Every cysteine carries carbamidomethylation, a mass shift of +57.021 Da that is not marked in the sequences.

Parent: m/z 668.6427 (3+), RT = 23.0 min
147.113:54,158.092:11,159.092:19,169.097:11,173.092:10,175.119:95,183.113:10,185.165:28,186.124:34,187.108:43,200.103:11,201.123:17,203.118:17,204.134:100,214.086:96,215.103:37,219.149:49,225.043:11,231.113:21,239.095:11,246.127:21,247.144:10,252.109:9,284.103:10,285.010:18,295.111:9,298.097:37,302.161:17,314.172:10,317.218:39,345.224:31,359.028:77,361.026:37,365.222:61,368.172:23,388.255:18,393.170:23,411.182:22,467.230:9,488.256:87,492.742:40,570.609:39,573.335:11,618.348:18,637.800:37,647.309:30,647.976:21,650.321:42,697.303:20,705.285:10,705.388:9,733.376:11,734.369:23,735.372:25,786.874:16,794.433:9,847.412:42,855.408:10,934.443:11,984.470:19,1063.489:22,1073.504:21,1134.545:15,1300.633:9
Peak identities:
y1+	147.113
y2+	204.134
y3+	317.218
y4+	388.255
y6+	618.348
y7+	733.376
y8+	847.412
y9+	984.470
y9++	492.742
y12++	650.321
y14++	786.874
y15++	855.408
y15+++	570.609
b2+	295.111
b5+	705.285
y2-H2O+	186.124
y2-NH3+	187.108
b2-CH4SO+	231.113
b3-CH4SO+	368.172
p-CH4SO+++	647.309
int. HCL	411.182
Call: FM(ox)HCLPAFHNDETALGK (99%)
PTMs: oxidation on M2; Chemical formula: C88H130N24O26S2; Monoisotopic mass: 2002.9030 Da; Error: +1.7 ppm; Matched intensity: 36%; Taxon: Aliivibrio salmonicida

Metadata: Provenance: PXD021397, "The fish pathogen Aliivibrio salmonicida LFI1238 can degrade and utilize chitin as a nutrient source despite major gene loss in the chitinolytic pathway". The sample is from Aliivibrio salmonicida LFI1238. Sample details: strain: LFI1238; medium: minimal medium with 1% beta-chitin as sole carbon source; time: mid-exponential phase. The protein sample was treated with trypsin for digestion. MS2 spectra: HCD, acquired on Q Exactive.